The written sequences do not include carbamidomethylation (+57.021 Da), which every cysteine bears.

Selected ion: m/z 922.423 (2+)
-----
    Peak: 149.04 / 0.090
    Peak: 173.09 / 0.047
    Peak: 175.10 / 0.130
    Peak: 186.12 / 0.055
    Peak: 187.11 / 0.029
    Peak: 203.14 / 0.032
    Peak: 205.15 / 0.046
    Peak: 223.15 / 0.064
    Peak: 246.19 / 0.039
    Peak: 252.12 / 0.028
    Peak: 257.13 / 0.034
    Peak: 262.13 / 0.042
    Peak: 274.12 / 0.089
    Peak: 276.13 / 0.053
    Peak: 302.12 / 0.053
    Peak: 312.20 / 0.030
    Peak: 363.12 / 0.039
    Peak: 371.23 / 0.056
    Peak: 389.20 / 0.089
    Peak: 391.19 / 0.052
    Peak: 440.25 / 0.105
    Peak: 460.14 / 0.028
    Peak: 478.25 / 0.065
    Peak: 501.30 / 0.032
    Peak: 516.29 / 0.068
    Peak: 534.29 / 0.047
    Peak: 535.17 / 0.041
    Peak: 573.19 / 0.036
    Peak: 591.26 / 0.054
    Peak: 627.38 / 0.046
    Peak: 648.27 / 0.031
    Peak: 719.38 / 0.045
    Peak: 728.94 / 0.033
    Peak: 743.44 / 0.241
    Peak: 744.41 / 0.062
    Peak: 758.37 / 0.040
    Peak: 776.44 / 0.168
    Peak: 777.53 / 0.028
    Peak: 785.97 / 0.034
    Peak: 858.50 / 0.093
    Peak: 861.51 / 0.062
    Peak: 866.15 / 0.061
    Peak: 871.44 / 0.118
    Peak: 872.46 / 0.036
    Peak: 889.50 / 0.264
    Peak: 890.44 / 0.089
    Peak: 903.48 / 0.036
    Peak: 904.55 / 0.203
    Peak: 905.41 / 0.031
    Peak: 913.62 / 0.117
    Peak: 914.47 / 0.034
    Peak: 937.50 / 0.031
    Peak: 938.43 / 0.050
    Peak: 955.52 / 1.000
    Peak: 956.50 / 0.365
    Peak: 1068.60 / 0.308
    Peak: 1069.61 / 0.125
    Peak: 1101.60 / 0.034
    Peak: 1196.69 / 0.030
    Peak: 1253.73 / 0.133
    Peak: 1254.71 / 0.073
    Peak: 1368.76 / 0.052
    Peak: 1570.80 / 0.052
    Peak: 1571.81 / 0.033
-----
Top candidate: LCDSDGKLPDSSEGAHR
Match confidence: high
Competing matches: nothing close
Chemical formula: C73H118N24O30S
Matched intensity: 77%
Cleavages seen: 13 of 16
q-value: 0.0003
Neutral mass: 1842.831 Da
Annotation: y1 at 175.10, y2 at 312.20, y4 at 440.25, y7 at 743.44, y8 at 858.50, y9 at 955.52, y9++ at 478.25, y10 at 1068.60, y11 at 1196.69, y12 at 1253.73, y12++ at 627.38, y13 at 1368.76, y15 at 1570.80, y15++ at 785.97, y16++ at 866.15, b2 at 274.12, b3 at 389.20, b5 at 591.26, b6 at 648.27, b7 at 776.44, b8 at 889.50, b10 at 1101.60, y9-H2O at 937.50, y9-NH3 at 938.43, b3-H2O at 371.23, b5-H2O at 573.19, b7-H2O at 758.37, b8-H2O at 871.44, a2 at 246.19, a8 at 861.51, parent-H2O++ at 913.62, y7 isotope at 744.41, b7 isotope at 777.53, b8 isotope at 890.44, y9 isotope at 956.50, y10 isotope at 1069.61, y12 isotope at 1254.71, y15 isotope at 1571.81

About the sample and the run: Sample origin: Trypanosoma brucei. Recorded for this sample: strain: procyclic form 29-13; material: mitochondrial extract; extract: streptavidin pulldown of biotinylated proteins; genotype: RESC6-TurboID, RESC14 RNAi. Cleavage enzyme: trypsin. Peptides were fragmented with HCD and the spectra were recorded on Orbitrap Fusion Lumos. Fragments were measured at unit resolution, so match them within 0.5 m/z.